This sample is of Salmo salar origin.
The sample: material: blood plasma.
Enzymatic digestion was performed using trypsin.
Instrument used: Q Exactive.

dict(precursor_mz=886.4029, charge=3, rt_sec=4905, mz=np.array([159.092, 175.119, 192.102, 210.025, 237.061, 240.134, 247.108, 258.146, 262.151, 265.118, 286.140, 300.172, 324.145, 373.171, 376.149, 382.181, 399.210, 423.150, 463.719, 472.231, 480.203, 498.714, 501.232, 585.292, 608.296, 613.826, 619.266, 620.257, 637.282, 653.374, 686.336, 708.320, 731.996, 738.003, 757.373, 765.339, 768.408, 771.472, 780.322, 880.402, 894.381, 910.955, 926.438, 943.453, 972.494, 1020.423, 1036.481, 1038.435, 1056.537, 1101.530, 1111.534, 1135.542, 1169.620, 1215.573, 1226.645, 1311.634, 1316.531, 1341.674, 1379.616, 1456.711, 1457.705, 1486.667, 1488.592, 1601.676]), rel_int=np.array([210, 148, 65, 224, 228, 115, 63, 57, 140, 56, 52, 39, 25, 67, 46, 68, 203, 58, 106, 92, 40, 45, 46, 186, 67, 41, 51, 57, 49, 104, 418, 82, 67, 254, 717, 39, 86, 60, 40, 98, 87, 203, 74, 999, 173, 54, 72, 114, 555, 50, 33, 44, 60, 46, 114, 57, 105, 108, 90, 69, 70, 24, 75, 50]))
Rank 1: YTEKDAGESGYDN[Deamidated]GIIWATWHSR [almost certain]
Modified residues: deamidation on N13
Molecular formula: C118H165N31O40
Precursor mass error: +1.5 ppm
Backbone bonds with an ion: 17 of 22
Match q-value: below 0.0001
Labelled peaks: 159.092 [immonium W], 175.119 [y1], 240.134 [int(EK-H2O)], 247.108 [b2-H2O], 258.146 [int(EK)], 262.151 [y2], 265.118 [b2], 286.140 [int(N[Deamidated]GI)], 300.172 [int(IW)], 324.145 [int(WH)], 373.171 [int(EKD)], 376.149 [b3-H2O], 382.181 [y3-NH3], 399.210 [y3], 423.150 [int(SGYD)], 463.719 [y7-NH3 2+], 472.231 [y7 2+], 585.292 [y4], 613.826 [y10 2+], 619.266 [b5-H2O], 620.257 [b5-NH3], 637.282 [b5], 686.336 [y5], 708.320 [b6], 757.373 [y6], 765.339 [b7], 880.402 [prec-H2O 3+], 894.381 [b8], 943.453 [y7], 1020.423 [b10-H2O], 1038.435 [b10], 1056.537 [y8], 1169.620 [y9], 1226.645 [y10], 1316.531 [b12], 1341.674 [y11]